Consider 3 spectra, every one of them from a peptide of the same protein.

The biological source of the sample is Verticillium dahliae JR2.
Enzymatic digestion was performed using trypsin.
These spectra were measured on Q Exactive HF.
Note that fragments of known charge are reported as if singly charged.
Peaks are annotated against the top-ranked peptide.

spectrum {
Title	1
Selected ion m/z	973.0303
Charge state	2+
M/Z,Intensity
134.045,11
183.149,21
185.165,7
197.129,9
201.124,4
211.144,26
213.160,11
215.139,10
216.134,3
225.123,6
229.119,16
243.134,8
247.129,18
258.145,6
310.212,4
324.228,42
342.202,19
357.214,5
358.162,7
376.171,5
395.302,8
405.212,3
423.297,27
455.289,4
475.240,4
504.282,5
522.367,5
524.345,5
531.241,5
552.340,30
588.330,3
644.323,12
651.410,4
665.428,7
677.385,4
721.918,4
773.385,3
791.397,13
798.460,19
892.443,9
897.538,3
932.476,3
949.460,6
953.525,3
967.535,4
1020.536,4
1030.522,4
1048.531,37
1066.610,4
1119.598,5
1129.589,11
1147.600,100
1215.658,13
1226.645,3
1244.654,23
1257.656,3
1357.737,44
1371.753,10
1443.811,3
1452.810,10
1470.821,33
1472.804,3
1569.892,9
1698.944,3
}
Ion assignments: y(1) (134.045) | internal-PI-CO (183.149) | internal-LV-CO (185.165) | internal-VP (197.129) | internal-PI (211.144) | internal-LV (213.160) | internal-EL-CO (215.139) | b(2) (216.134) | internal-EL-H2O (225.123) | y(2)-H2O (229.119) | internal-EL (243.134) | y(2) (247.129) | internal-TGV (258.145) | internal-VPI (310.212) | internal-PIL (324.228) | internal-LVE (342.202) | internal-TGVV (357.214) | y(3)-H2O (358.162) | y(3) (376.171) | internal-FTGV (405.212) | internal-VPIL (423.297) | internal-ILVE (455.289) | y(4) (475.240) | b(5) (531.241) | internal-PILVE (552.340) | y(5) (588.330) | b(6) (644.323) | internal-PILVEL (665.428) | b(7)-H2O (773.385) | b(7) (791.397) | y(7) (798.460) | b(8) (892.443) | b(9) (949.460) | a(10) (1020.536) | b(10)-H2O (1030.522) | b(10) (1048.531) | a(11) (1119.598) | b(11)-H2O (1129.589) | b(11) (1147.600) | b(12)-H2O (1226.645) | b(12) (1244.654) | b(13) (1357.737) | b(14)-H2O (1452.810) | b(14) (1470.821) | b(15) (1569.892) | b(16) (1698.944)
Proposed sequence: SKGEELFTGVVPILVELD, 99%

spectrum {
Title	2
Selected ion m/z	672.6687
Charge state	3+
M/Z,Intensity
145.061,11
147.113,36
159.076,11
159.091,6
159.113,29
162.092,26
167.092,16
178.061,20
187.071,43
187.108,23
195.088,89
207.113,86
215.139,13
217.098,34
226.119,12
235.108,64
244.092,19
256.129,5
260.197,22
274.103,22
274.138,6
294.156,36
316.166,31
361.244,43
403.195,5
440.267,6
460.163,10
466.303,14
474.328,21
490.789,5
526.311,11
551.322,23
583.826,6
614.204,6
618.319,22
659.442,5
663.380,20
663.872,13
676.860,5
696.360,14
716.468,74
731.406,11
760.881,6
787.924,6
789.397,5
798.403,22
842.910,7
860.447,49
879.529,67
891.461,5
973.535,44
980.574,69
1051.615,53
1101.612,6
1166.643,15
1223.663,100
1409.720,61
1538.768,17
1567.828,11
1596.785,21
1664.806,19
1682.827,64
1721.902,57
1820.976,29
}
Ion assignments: internal-SG (145.061) | y(1) (147.113) | internal-GE-CO (159.076) | internal-SV-CO (159.113) | internal-GE (187.071) | internal-SV (187.108) | a(2) (207.113) | internal-LT (215.139) | b(2)-H2O (217.098) | b(2) (235.108) | internal-GEG (244.092) | internal-SVS-H2O (256.129) | y(2) (260.197) | internal-SGE (274.103) | internal-SVS (274.138) | b(3)-H2O (316.166) | y(3) (361.244) | b(4)-H2O (403.195) | y(7)²⁺ (440.267) | y(4) (474.328) | y(8)²⁺ (490.789) | y(9)²⁺ (526.311) | y(10)²⁺ (583.826) | y(5) (659.442) | y(12)²⁺ (676.860) | y(13)-H2O²⁺ (696.360) | y(6) (716.468) | y(14)-H2O²⁺ (760.881) | y(15)-H2O²⁺ (789.397) | y(15)²⁺ (798.403) | y(7) (879.529) | y(17)²⁺ (891.461) | y(8) (980.574) | y(9) (1051.615) | y(10) (1166.643) | y(11) (1223.663) | y(13) (1409.720) | y(14) (1538.768) | y(16)-H2O (1664.806) | y(16) (1682.827)
Proposed sequence: FSVSGEGEGDATYGK[Carbamidomethyl]LTLK, 90%

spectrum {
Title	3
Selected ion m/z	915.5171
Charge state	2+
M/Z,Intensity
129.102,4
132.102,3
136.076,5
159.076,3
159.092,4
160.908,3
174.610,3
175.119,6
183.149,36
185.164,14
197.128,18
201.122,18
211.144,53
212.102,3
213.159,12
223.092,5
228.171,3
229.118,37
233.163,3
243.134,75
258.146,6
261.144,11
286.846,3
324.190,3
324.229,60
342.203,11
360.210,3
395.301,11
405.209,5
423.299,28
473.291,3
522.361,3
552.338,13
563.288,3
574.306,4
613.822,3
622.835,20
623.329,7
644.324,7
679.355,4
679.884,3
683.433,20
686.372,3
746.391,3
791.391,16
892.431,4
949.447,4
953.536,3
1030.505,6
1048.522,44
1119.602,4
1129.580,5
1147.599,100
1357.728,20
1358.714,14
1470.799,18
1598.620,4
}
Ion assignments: y(1) (132.102) | internal-TG (159.076) | internal-PI-CO (183.149) | internal-LV-CO (185.164) | internal-VP (197.128) | internal-VE-CO (201.122) | internal-PI (211.144) | internal-LV (213.159) | internal-VE (229.118) | y(2)-H2O (243.134) | internal-TGV (258.146) | y(2) (261.144) | internal-PIL (324.229) | y(3)-H2O (342.203) | y(3) (360.210) | internal-FTGV (405.209) | internal-VPIL (423.299) | y(4) (473.291) | internal-PILVE (552.338) | b(11)²⁺ (574.306) | b(12)-H2O²⁺ (613.822) | b(12)²⁺ (622.835) | b(6) (644.324) | y(6) (683.433) | b(7) (791.391) | b(8) (892.431) | b(9) (949.447) | b(10)-H2O (1030.505) | b(10) (1048.522) | a(11) (1119.602) | b(11)-H2O (1129.580) | b(11) (1147.599) | b(13) (1357.728) | b(14) (1470.799)
Proposed sequence: SKGEELFTGVVPILVEL, 99%

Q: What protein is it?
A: Green fluorescent protein (GFP, P42212, Aequorea victoria).

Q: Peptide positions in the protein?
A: SKGEELFTGVVPILVEL (2-18), SKGEELFTGVVPILVELD (2-19), FSVSGEGEGDATYGKLTLK (27-45).

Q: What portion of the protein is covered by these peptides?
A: 16% coverage, from 37 of 238 residues.